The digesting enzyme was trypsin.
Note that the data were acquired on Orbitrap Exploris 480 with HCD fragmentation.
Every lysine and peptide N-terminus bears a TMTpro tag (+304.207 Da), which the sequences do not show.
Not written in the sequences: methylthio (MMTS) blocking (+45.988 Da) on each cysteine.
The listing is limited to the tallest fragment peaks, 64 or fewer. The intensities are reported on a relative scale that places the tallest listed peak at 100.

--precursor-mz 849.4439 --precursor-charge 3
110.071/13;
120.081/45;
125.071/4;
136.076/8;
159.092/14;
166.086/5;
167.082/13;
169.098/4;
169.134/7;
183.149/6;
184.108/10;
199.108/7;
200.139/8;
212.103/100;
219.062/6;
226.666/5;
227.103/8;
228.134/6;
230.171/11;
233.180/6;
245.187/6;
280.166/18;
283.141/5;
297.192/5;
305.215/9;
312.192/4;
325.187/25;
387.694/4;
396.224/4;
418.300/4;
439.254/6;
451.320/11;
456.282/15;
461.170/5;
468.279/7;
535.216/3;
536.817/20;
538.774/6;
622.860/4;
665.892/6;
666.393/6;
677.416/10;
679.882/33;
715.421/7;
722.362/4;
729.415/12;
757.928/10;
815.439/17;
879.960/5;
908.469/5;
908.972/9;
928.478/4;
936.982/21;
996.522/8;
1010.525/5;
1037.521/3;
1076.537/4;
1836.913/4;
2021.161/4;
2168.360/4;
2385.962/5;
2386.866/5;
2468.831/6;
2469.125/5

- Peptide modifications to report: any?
  None.

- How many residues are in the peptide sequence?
  Residues: 19.

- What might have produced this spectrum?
  YGKDATNVGDEGGFAPNIL, probability 0.99

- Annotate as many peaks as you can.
  - y2, 245.187
- y4, 456.282
- b1, 468.279
- b4^2+, 536.817
- b6^2+, 622.860
- b7^2+, 679.882
- b8^2+, 729.415
- b9^2+, 757.928
- b10^2+, 815.439
- b11^2+, 879.960
- b12^2+, 908.469
- b13^2+, 936.982
- b14^2+, 1010.525
- y4-NH3, 439.254
- b15-NH3^2+, 1037.521
- internal APN, 283.141
- internal PNI, 325.187
- internal APNI, 396.224
- F immonium, 120.081
- Y immonium, 136.076
- cleaved tag, 305.215
- b12^2+ 13C, 908.972

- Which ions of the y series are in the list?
  y2 and y4.

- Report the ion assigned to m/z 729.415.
  The signal at m/z 729.415 is annotated b8^2+: the first 8 residues (YGKDATNV), charge 2+.

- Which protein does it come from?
  Gamma-enolase (ENO2, P09104), residues 200 to 218 (other genes whose proteins hold it: 2).

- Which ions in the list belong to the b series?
  b1, b4, b6, b7, b8, b9, b10, b11, b12, b13 and b14.